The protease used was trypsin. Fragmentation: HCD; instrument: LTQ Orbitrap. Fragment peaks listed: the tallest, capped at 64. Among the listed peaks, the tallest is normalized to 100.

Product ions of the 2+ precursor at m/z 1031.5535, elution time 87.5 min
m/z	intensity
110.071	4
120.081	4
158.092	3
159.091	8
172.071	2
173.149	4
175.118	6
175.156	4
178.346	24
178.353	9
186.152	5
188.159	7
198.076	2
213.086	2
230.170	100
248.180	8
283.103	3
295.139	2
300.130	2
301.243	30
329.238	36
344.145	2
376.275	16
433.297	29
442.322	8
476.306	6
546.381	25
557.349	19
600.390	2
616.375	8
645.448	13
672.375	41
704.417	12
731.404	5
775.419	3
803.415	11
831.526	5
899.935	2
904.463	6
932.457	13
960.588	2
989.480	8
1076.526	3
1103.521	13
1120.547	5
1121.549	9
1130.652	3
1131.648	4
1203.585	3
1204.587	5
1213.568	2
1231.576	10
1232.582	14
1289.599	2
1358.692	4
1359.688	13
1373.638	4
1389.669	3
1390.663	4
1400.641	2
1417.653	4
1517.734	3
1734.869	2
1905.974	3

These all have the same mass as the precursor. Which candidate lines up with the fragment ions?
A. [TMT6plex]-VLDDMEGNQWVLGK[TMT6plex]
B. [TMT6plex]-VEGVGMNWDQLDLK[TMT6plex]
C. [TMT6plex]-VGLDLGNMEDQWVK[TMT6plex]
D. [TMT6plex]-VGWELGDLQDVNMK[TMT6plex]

A - [TMT6plex]-VLDDMEGNQWVLGK[TMT6plex]. Matching the b and y ions to the spectrum gives 16 for A, 2 for B, 2 for C and 2 for D.

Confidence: 99%
Marked peaks:
- 159.09: imm W
- 172.07: int GN
- 230.17: tag ion
- 300.13: int GNQ
- 301.24: a1
- 329.24: b1
- 344.15: int LDD
- 376.28: y1
- 433.30: y2
- 442.32: b2
- 546.38: y3
- 557.35: b3
- 645.45: y4
- 672.38: b4
- 775.42: a5
- 803.42: b5
- 831.53: y5
- 904.46: a6
- 932.46: b6
- 989.48: b7
- 1103.52: b8
- 1130.65: y8
- 1131.65: y8 isotope
- 1203.59: a9
- 1213.57: b9-H2O
- 1231.58: b9
- 1232.58: b9 isotope
- 1389.67: a10
- 1390.66: a10 isotope
- 1400.64: b10-NH3
- 1417.65: b10